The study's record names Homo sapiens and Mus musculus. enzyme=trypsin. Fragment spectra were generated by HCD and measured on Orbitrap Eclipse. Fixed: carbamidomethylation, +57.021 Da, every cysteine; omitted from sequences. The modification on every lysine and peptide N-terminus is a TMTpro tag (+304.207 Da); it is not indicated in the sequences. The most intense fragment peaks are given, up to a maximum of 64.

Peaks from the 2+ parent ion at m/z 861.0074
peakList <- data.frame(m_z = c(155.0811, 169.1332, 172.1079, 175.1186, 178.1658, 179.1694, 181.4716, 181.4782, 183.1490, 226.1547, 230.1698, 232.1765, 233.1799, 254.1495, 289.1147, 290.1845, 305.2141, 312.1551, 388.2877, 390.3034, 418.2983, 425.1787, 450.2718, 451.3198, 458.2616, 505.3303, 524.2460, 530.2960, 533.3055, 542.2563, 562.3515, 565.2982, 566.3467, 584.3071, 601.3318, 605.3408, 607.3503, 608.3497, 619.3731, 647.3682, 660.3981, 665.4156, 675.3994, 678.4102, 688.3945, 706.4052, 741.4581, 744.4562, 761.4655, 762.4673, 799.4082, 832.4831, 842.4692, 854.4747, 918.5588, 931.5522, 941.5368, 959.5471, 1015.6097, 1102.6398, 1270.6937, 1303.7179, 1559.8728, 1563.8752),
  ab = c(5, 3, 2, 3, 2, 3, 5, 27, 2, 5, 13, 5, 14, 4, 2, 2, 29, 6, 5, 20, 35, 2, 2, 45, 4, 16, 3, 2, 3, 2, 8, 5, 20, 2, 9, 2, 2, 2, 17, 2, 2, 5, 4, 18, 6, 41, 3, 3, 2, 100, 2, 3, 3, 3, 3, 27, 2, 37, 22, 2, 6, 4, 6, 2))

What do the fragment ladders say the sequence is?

Neutral precursor mass: 1720.000 Da, from m/z 861.0074 at charge 2+.

The y series is read from the C-terminus and starts from water plus a proton (19.018):
y1 451.3198: +432.3020 = K(+304.21)
y2 566.3467: +115.0269 = D
y3 665.4156: +99.0689 = V
y4 762.4673: +97.0517 = P
y ion 918.5588: +156.0915 = tentatively R, or G + V, order unknown
y ion 1015.6097: +97.0509 = P
y ion 1102.6398: +87.0301 = S
y ion 1303.7179: +201.0781 = tentatively N + S, order unknown
Remainder from the last y ion to MH+: 417.29 = L/I with the terminal +304.21

b series, N-terminal residue first, counted from a proton (1.007):
b1 418.2983: +417.2910 = L/I with the terminal +304.21
b2 505.3303: +87.0320 = S
b3 562.3515: +57.0212 = G
b4 619.3731: +57.0216 = G
b5 706.4052: +87.0321 = S
b ion 959.5471: +253.1419 = tentatively P + R, order unknown
b ion 1270.6937: +311.1466 = a stretch of undetermined residues
Gap from the last b ion to MH+ - H2O: 432.30 = K(+304.21)

Together the steps give LSGGSP(156.0915 Da)PVDK, with each open stretch written as its mass. L = Leu or Ile.

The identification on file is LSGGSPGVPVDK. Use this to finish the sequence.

156.0915: GV, 156.090 by calculation
The whole peptide comes to 1720.002 Da, against 1720.000 measured.

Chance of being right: 99%
Peaks accounted for: 155.0811 is PG internal; 254.1495 is PGV internal; 289.1147 is SGGS internal; 305.2141 is whole tag; 312.1551 is PVD internal; 390.3034 is a1; 418.2983 is b1; 450.2718 is PGVPV internal; 451.3198 is y1; 505.3303 is b2; 562.3515 is b3; 565.2982 is PGVPVD internal; 566.3467 is y2; 619.3731 is b4; 665.4156 is y3; 678.4102 is a5; 688.3945 is b5-H2O; 706.4052 is b5; 744.4562 is y4-H2O; 762.4673 is y4; 842.4692 is b7-H2O; 918.5588 is y6; 931.5522 is a8; 941.5368 is b8-H2O; 959.5471 is b8; 1015.6097 is y7; 1102.6398 is y8; 1270.6937 is b11; 1303.7179 is y11